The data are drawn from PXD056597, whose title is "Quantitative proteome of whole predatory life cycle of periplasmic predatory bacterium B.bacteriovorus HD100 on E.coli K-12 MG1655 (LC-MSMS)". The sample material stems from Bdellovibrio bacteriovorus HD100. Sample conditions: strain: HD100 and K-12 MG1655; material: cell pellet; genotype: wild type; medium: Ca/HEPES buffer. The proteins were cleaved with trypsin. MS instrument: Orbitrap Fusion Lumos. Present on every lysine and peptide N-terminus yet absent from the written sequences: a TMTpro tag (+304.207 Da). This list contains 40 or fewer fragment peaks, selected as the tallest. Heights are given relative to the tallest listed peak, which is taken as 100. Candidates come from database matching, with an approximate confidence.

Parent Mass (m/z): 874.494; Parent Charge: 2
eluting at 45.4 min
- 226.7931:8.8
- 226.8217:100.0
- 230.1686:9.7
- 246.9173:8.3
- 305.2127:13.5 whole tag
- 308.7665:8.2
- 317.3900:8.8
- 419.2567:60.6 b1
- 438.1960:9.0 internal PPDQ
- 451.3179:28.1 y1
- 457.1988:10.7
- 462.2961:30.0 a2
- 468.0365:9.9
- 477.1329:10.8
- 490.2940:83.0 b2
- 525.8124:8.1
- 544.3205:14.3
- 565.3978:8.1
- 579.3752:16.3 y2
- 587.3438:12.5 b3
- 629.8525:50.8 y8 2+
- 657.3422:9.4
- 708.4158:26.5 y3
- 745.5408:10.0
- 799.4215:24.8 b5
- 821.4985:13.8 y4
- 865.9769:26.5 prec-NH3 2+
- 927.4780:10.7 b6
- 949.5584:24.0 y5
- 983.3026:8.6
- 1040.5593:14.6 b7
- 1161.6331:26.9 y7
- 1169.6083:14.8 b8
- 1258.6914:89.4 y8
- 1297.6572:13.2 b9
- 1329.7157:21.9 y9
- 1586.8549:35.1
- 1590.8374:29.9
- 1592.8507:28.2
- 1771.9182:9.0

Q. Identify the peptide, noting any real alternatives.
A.
1. NAPPDQIEQK [99%]